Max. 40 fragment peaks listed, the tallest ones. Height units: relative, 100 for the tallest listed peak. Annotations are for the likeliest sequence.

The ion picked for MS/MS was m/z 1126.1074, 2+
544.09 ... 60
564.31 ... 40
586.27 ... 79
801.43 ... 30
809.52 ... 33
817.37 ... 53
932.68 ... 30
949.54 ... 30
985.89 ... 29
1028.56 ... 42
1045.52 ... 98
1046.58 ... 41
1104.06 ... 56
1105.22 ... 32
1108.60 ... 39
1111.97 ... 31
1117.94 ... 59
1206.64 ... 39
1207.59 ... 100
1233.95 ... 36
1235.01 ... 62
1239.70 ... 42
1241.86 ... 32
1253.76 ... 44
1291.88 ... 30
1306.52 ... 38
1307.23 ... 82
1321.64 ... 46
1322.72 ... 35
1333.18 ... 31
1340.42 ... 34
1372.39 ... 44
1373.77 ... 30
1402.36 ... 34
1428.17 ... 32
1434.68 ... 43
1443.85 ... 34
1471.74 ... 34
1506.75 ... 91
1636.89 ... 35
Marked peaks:
* 564.31 = y4+
* 817.37 = b6+
* 1045.52 = b8+
* 1046.58 = b8+ isotope
* 1206.64 = y10+
* 1321.64 = y11+
* 1322.72 = y11+ isotope
* 1434.68 = y12+
* 1636.89 = y14+
Putative peptide: [+229.1629]-ANEAMAIDTLLISDELFR
Chance of being right: 0.90
Molecular formula: C96[13C]4H164N23[15N]O32S
Calculated mass: 2250.1769 Da
Intensity explained: 24%
Backbone bonds with an ion: 5 of 17
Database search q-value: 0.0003
Source protein: Protein pelota homolog (PELO, Q9BRX2)
Observed mass: 2250.200 Da
Stretches of unproven order: A1-A4, M5-A6, T9-D14, E15-R18

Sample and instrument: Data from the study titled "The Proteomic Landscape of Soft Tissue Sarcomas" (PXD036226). Sample species: Homo sapiens. FFPE deparaffinisation, heat lysis, FASP trypsin digestion, TMT 11-plex labelling with pooled reference (131C), high-pH reversed-phase fractionation into 10 fractions, nanoLC on C18 50 cm, Orbitrap Fusion Lumos SPS-MS3. Recorded for this sample: material: formalin-fixed paraffin-embedded tumour tissue; clinical group: soft tissue sarcoma; mixed: 10 sarcoma patient samples plus pooled reference; fraction: high-pH fraction 04. Enzymatic digestion was performed using trypsin. Data were collected with CID fragmentation on Orbitrap Fusion Lumos. Fragment masses are of low resolution, good to about 0.5 m/z.